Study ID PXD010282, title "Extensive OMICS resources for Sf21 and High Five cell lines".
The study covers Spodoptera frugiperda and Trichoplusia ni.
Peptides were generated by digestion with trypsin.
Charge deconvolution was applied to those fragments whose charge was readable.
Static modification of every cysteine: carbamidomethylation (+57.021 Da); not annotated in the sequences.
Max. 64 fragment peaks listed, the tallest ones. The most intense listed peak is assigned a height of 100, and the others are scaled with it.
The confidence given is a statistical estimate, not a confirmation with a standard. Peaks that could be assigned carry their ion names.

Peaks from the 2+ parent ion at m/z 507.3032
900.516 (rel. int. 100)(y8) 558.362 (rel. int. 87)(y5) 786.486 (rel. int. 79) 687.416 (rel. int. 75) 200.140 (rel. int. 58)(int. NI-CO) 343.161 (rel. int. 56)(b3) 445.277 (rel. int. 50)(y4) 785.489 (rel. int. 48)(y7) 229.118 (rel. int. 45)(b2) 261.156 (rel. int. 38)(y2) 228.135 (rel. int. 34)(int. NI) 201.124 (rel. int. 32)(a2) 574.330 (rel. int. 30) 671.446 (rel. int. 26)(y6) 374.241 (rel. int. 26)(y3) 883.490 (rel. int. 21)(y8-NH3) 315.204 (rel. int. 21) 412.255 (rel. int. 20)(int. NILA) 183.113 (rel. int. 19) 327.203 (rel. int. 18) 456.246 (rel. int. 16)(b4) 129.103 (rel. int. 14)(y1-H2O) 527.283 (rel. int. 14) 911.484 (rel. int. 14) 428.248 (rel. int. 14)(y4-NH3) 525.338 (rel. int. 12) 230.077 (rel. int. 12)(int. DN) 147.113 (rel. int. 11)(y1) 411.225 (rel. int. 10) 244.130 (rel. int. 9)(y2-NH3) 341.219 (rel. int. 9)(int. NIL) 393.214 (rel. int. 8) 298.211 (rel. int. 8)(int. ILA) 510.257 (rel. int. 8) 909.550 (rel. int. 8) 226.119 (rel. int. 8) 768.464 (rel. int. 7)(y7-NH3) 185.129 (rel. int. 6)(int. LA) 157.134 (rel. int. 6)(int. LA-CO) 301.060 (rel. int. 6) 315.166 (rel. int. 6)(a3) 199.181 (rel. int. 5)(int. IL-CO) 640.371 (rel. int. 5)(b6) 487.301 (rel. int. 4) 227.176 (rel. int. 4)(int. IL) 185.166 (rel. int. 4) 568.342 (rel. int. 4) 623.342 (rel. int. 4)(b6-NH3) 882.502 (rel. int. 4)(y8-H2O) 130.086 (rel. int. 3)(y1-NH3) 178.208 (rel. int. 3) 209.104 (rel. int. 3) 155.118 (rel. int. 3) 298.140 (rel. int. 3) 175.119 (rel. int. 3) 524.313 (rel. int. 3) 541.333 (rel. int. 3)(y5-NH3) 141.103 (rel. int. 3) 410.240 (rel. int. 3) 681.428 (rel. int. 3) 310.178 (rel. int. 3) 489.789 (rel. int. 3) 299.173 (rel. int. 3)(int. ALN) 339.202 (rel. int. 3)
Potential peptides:
* IDNILALNK, 99%
Modified residues: none | Molecular formula: C45H80N12O14 | Calculated mass: 1012.5917 Da | Mass error: +0.1 ppm | Share of listed intensity explained: 68% | Bond coverage: 8 of 8 | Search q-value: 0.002 | From protein: Pulmonary surfactant-associated protein B (LOC113497828, A0A7E5VYH6) | Residues: 147-155 | Residues whose order the peaks leave open: none